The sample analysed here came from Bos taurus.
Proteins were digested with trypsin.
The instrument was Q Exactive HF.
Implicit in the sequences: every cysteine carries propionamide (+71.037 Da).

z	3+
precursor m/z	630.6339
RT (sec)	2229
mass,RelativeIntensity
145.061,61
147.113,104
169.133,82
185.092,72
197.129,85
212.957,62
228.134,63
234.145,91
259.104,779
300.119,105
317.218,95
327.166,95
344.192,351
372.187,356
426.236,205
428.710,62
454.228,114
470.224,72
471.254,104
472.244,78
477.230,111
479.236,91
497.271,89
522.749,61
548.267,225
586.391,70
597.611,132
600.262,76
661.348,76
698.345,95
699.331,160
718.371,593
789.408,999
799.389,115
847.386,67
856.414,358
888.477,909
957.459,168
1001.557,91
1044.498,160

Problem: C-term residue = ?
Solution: It is lysine (K).

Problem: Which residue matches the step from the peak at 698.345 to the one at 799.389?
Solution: Spacing 101.044 -> threonine (T), residue mass 101.048.

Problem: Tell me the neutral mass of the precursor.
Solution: The expression (m/z − 1.00728) × 3 evaluates to 1888.880 Da.

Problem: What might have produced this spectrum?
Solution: VPSDAATGFSTGTDEHGLK - 0.99

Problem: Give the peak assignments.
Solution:
m/z 856.414: y8+
m/z 957.459: y9+
m/z 1044.498: y10+
m/z 699.331: b8+
m/z 597.611: y18+++
m/z 799.389: y7+
m/z 300.119: int PSD
m/z 147.113: y1+
m/z 698.345: y6+
m/z 317.218: y3+
m/z 479.236: y9++
m/z 197.129: b2+
m/z 169.133: a2+
m/z 470.224: b5+
m/z 847.386: y17++
m/z 428.710: y8++
m/z 522.749: y10++
Probably co-isolated: SGNIVAGIANESK (2+, m/z 630.33): b2+ 145.061, y2+ 234.145, b3+ 259.104, b4+ 372.187, b5+ 471.254, y4+ 477.230, y5+ 548.267, y6+ 661.348, y7+ 718.371, y8+ 789.408, y9+ 888.477, y10+ 1001.557